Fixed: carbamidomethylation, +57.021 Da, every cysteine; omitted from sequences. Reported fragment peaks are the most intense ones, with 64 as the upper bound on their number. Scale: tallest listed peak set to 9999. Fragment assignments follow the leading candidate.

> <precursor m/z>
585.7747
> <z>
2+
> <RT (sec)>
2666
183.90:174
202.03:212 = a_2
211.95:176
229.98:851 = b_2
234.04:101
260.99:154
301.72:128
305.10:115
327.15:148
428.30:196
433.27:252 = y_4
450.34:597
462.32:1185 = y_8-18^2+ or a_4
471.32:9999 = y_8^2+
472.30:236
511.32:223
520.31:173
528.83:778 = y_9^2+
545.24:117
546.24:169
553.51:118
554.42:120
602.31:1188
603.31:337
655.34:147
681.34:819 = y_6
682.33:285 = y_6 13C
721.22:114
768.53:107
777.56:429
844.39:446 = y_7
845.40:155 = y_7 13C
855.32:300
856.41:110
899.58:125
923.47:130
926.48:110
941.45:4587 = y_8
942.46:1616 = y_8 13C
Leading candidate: NDPYTFQASK [0.99]
Mods: none
Monoisotopic mass: 1169.5353 Da
From protein: P110 membrane protein (p110, Q600G1)
Protein positions: 1134-1143
Organism: Mesomycoplasma hyopneumoniae
Neutral mass: 1169.535 Da
Order taken from the database: T5-F6, Q7-K10

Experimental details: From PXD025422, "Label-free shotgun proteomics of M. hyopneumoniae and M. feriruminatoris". Organisms in this study: Mesomycoplasma hyopneumoniae 232 and Mycoplasma feriruminatoris. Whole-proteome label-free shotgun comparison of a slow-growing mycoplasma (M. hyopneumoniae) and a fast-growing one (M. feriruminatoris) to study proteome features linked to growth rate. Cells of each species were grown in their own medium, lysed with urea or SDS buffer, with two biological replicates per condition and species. Experimental condition: strain: 232; material: cells; medium: Hayflick medium without glucose with 0.5% sodium pyruvate; time: 48 h growth. The protease here was trypsin. Fragment spectra were generated by CID and measured on LTQ Orbitrap Velos. Low-resolution MS/MS; allow 0.5 m/z on fragment masses.